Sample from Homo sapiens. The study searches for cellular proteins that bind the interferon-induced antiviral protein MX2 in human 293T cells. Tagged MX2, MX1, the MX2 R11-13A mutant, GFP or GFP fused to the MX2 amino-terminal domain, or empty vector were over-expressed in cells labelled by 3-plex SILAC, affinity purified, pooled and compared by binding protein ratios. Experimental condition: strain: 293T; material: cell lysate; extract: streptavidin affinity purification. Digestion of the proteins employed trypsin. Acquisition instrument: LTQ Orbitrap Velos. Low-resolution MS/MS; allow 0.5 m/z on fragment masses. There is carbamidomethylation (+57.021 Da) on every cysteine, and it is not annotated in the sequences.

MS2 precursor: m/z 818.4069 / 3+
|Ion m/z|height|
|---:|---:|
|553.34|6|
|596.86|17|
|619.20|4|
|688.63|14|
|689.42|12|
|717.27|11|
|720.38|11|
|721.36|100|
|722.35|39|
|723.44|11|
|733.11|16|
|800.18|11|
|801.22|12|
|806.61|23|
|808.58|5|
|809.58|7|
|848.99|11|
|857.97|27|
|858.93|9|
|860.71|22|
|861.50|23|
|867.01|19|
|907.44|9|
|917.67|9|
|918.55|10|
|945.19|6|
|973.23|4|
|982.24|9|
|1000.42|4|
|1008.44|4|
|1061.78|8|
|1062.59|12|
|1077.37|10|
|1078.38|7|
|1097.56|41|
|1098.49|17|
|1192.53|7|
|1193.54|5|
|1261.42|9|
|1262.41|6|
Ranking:
* CVACQNPDK(+4)PSPSTSVPAPASFK(+4), probability 99%
Elemental formula: C104H157[2H]8N29O35S2
Theoretical neutral mass: 2452.1966 Da
Explained intensity: 65%
Bond coverage: 12 of 22
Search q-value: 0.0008
From protein: E3 SUMO-protein ligase RanBP2 (RANBP2, P49792)
Position in protein: 1563-1585
Neutral mass: 2452.199 Da
Residues whose order the peaks leave open: C1-V2, P7-D8, P10-S11, P12-S13, S15-V16, P17-A18, P19-K23
Explained peaks: y5 = 553.34, y12^2 = 596.86, b5 = 619.20, y14^2 = 688.63, y7 = 721.36, y7 isotope = 722.35, b6 = 733.11, b16-H2O^2 = 857.97, y17^2 = 860.71, b16^2 = 867.01, y9 = 907.44, b8 = 945.19, y19^2 = 982.24, y10 = 1008.44, y20^2 = 1061.78, b9 = 1077.37, y21^2 = 1097.56, y12 = 1192.53, y12 isotope = 1193.54, b11 = 1261.42, b11 isotope = 1262.41